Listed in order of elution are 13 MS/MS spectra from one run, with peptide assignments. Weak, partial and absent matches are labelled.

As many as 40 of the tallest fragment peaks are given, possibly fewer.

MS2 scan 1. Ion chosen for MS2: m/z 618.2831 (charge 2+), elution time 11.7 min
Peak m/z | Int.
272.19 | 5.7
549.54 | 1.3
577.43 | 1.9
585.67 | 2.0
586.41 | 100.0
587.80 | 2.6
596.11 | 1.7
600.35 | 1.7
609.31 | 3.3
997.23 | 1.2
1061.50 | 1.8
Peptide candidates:
1) (+229.16)-SMM(+15.99)SSYER, very low
2) (+229.16)-SM(+15.99)MSSYER, very low
The doubt is over which residue is modified.
Annotated peaks (first sequence): 609.31 -> parent-H2O^2 | 1061.50 -> b7

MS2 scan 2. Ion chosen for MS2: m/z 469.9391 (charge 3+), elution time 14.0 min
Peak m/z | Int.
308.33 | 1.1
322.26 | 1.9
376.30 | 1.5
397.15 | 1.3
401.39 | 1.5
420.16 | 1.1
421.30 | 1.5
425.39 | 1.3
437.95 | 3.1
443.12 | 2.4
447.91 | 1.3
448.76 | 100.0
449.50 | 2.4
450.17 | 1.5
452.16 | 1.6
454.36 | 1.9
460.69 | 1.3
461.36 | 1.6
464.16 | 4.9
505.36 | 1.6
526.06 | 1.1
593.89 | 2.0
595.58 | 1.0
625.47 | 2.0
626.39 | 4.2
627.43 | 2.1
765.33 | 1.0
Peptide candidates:
1) (+229.16)-RQELM(+15.99)EK(+229.16), fairly high
Annotated peaks: 464.16 -> parent-H2O^3 | 626.39 -> b3-NH3 | 627.43 -> b3-NH3 iso1 | 625.47 -> b3-H2O

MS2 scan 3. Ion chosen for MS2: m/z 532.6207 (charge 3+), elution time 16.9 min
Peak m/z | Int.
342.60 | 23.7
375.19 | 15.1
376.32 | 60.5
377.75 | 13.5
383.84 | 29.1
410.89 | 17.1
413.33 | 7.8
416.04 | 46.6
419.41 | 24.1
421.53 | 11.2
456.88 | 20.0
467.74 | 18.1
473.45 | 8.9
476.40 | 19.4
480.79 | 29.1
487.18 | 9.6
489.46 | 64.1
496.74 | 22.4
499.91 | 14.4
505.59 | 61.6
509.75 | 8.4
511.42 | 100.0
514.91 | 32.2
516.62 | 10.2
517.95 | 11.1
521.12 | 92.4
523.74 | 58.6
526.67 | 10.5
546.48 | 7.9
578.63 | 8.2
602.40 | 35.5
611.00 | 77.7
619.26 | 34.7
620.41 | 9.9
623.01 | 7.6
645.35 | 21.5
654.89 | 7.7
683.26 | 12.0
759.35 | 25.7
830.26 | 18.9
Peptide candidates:
1) (+229.16)-QSSINAM(+15.99)NEK(+229.16), high
Annotated peaks: 611.00 -> b9^2 | 489.46 -> b7^2 | 376.32 -> y1 | 416.04 -> b6^2 | 619.26 -> y3 | 383.84 -> y4^2 | 759.35 -> b5 | 419.41 -> y5^2 | 645.35 -> b4 | 476.40 -> y6^2 | 830.26 -> b6 | 526.67 -> parent-H2O^3 | 620.41 -> y3 iso1 | 487.18 -> y2-H2O | 546.48 -> b8^2

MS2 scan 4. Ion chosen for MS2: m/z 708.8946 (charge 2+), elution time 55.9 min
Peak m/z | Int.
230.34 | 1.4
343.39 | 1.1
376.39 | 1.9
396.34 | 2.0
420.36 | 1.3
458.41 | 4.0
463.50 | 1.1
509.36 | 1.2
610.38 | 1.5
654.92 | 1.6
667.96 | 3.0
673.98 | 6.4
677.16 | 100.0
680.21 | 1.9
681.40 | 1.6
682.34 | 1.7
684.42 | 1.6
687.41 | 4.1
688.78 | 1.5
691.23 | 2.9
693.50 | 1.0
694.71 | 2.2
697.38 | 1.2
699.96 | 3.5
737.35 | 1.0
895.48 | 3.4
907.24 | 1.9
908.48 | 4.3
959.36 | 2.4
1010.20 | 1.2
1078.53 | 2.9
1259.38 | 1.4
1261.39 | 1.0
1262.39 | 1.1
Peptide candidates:
1) (+229.16)-IDM(+15.99)TTFSK(+229.16), fairly high
Annotated peaks: 458.41 -> b2 | 699.96 -> parent-H2O^2 | 959.36 -> y6

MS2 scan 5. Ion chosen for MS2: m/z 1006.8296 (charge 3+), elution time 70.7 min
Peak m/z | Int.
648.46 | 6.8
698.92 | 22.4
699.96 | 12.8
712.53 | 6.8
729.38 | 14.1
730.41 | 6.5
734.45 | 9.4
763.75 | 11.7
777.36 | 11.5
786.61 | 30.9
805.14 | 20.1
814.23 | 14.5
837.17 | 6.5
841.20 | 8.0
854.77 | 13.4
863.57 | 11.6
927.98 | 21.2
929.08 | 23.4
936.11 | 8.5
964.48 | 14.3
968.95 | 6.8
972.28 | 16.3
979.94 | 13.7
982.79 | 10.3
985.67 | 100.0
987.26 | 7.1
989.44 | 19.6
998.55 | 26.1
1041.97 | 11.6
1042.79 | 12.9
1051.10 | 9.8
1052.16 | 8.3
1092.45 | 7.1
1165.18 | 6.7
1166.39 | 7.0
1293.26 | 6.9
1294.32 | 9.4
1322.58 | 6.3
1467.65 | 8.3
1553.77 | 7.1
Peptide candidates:
1) (+229.16)-HK(+229.16)AEEVEDETVELDVSDEEMAR, fairly high
Annotated peaks: 698.92 -> b8^2 | 927.98 -> b12^2 | 814.23 -> b10^2 | 763.75 -> b9^2 | 863.57 -> b11^2 | 1041.97 -> b14^2 | 837.17 -> y7

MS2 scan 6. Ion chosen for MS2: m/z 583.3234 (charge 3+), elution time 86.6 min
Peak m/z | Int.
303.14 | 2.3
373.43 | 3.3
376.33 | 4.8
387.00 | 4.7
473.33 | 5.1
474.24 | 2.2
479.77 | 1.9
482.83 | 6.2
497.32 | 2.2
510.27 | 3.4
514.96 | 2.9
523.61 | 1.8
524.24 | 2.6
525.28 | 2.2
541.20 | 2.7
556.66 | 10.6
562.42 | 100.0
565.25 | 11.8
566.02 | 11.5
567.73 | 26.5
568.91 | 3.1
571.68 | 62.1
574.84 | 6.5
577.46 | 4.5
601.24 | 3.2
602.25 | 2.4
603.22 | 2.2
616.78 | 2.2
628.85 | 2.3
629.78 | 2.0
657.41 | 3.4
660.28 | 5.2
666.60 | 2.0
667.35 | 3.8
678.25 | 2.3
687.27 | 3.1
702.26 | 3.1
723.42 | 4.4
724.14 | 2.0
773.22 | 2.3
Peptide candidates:
1) (+229.16)-LIM(+15.99)GLDGTTQGLQR, fairly high
Annotated peaks: 565.25 -> b9-H2O^2 | 660.28 -> b4 | 601.24 -> y5 | 702.26 -> y6 | 303.14 -> y2

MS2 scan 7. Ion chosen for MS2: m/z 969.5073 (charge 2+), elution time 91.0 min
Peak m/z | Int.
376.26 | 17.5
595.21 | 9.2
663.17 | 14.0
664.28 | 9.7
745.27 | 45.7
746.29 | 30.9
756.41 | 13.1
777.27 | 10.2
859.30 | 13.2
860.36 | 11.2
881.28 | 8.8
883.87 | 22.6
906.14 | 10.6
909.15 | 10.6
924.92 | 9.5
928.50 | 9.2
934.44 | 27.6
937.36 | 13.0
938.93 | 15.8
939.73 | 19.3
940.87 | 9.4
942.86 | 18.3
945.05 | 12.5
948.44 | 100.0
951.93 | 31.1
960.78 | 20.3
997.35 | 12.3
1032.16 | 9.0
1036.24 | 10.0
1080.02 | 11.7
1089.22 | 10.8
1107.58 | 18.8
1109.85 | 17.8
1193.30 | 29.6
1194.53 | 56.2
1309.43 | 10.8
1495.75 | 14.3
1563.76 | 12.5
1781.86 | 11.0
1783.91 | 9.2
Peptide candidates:
1) (+229.16)-TIWDGTEEIC(+57.02)QK(+229.16), fairly high
Annotated peaks: 745.27 -> b4 | 1193.30 -> y8 | 376.26 -> y1 | 906.14 -> y5 | 777.27 -> y4

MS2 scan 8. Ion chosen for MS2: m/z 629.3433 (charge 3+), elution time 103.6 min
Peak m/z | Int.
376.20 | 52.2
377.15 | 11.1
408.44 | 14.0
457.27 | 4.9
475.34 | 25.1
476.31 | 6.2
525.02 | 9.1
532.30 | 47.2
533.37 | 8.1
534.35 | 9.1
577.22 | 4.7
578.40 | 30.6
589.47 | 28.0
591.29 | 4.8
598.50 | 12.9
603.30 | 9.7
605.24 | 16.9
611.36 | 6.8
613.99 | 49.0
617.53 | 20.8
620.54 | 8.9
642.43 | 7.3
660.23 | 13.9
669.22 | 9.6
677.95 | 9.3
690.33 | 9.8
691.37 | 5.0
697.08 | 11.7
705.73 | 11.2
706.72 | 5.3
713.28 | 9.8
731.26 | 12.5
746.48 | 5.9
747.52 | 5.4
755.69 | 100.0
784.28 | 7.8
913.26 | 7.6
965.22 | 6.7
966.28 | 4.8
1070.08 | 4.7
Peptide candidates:
1) (+229.16)-ALWLAENQAQPM(+15.99)LR, fairly high
Annotated peaks: 613.99 -> b9^2 | 532.30 -> y4 | 578.40 -> b8^2 | 660.23 -> y5 | 731.26 -> y6 | 713.28 -> b4 or y6-H2O | 677.95 -> b10^2 | 533.37 -> y4 iso1 | 913.26 -> b6

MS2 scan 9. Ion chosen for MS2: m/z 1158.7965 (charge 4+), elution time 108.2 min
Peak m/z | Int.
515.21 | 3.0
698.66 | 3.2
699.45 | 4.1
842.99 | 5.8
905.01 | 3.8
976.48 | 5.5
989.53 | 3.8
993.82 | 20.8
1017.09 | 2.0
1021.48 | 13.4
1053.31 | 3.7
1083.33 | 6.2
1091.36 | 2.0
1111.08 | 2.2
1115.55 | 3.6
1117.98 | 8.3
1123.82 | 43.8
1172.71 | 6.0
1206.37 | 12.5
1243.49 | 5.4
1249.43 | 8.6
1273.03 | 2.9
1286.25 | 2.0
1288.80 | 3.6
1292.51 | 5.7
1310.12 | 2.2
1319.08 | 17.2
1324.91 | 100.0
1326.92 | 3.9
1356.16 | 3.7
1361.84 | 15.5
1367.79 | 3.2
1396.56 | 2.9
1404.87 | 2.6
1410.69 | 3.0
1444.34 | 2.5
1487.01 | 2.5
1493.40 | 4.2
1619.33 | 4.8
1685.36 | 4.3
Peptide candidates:
1) (+42.01)-METEQPEETFPNTETNGEFGK(+229.16)RPAEDMEEEQAFK(+229.16)R, fairly high
Annotated peaks: 1324.91 -> y30^3 | 1123.82 -> y25^3 | 1206.37 -> y27^3 | 1249.43 -> y28^3 | 1172.71 -> y26^3 | 842.99 -> y17^3 | 1292.51 -> y29^3 | 1053.31 -> y23^3 | 1410.69 -> y32^3 | 1396.56 -> y9 | 1444.34 -> y33^3

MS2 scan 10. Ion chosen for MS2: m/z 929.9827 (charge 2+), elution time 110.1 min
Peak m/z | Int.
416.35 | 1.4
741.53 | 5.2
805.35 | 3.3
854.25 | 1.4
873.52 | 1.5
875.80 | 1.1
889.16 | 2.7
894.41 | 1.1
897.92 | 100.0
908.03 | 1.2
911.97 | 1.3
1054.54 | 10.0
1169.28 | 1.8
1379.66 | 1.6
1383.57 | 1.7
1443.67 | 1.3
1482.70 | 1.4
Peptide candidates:
1) (+229.16)-M(+15.99)VTLDSIYFQPGSR, fairly high
Annotated peaks: 1054.54 -> y9 | 741.53 -> y13^2 | 805.35 -> b5 | 1443.67 -> b10

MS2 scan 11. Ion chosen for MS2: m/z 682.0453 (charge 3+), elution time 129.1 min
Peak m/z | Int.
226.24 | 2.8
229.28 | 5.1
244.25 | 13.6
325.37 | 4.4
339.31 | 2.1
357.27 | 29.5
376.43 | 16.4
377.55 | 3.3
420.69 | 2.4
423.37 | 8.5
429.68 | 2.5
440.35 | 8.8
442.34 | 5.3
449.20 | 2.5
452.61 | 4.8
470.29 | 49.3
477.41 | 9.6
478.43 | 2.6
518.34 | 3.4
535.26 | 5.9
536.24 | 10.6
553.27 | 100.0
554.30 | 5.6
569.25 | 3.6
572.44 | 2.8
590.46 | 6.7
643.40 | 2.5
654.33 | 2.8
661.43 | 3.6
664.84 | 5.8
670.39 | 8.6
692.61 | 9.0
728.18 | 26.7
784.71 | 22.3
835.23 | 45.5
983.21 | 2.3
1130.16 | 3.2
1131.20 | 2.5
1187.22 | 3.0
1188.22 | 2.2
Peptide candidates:
1) (+229.16)-VM(+15.99)ETNYFGPVALTK(+229.16), fairly high
Annotated peaks: 835.23 -> b13^2 | 728.18 -> b11^2 | 784.71 -> b12^2 | 376.43 -> y1 | 477.41 -> y2 | 692.61 -> b10^2 | 590.46 -> y3 | 377.55 -> y1 iso1 | 572.44 -> y3-H2O | 478.43 -> y2 iso1

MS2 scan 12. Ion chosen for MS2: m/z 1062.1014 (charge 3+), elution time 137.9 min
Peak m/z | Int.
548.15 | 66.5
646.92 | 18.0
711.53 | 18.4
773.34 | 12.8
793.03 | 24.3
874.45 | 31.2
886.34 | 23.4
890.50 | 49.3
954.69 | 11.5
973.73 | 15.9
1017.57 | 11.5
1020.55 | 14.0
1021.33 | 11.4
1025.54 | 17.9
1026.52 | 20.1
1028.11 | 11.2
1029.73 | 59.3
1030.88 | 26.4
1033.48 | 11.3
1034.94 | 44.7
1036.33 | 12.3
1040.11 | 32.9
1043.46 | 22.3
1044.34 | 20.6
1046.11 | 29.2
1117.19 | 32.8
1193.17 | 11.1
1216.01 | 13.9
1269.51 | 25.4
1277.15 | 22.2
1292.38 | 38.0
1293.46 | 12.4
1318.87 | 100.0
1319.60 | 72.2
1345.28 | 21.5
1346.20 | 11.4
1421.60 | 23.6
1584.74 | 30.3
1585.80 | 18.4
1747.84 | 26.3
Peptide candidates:
1) (+229.16)-NEDGQIC(+57.02)FVEYYC(+57.02)C(+57.02)PDEEVPESES, high
Annotated peaks: 1318.87 -> b19^2 | 548.15 -> y5 | 1292.38 -> b9 | 1117.19 -> y10 | 874.45 -> b12^2 | 1584.74 -> b11 | 1747.84 -> b12 | 1269.51 -> b18^2 | 793.03 -> b11^2 | 1421.60 -> b10 | 886.34 -> b6 | 1277.15 -> y11 | 1585.80 -> b11 iso1 | 711.53 -> b10^2 | 646.92 -> b9^2 or y6 | 1025.54 -> b14-H2O^2 | 1020.55 -> y9 | 773.34 -> b5 | 1293.46 -> b9 iso1 | 954.69 -> b13^2

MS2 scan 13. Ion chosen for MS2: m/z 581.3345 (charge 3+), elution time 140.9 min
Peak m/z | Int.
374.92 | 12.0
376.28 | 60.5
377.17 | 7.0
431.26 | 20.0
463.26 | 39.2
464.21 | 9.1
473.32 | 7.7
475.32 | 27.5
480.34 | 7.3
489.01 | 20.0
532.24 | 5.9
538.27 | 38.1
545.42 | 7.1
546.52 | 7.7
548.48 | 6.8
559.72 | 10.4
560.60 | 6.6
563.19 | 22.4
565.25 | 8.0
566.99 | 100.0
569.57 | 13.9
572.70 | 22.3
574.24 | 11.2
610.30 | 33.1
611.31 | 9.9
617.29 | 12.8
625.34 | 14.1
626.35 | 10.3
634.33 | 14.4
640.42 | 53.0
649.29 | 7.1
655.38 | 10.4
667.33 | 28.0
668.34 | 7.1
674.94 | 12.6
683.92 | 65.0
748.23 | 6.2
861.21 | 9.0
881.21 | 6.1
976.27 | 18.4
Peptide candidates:
1) (+229.16)-YQNLIDVGFSK(+229.16), high
Annotated peaks: 566.99 -> b8^2 | 683.92 -> b10^2 | 376.28 -> y1 | 640.42 -> b9^2 | 463.26 -> y2 | 538.27 -> b7^2 | 610.30 -> y3 | 667.33 -> y4 | 431.26 -> b5^2 | 489.01 -> b6^2 or y7-H2O^2 | 617.29 -> b3-H2O | 674.94 -> b10-H2O^2 | 464.21 -> y2 iso1 | 545.42 -> y8-H2O^2 | 668.34 -> y4 iso1 | 649.29 -> y4-H2O | 377.17 -> y1 iso1 | 748.23 -> b4

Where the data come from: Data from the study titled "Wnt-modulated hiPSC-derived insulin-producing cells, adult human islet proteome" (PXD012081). Species of origin: Homo sapiens. Recorded for this sample: run type: fraction series; material: hiPSC-derived pancreatic endocrine cells and adult pancreatic islets (mixed in TMT pool); extract: basic pH reversed-phase peptide fraction. Enzymatic digestion was performed using trypsin. The fragmentation method was CID, and the measurements were made on Orbitrap Fusion. MS2 resolution: low (0.5 m/z tolerance).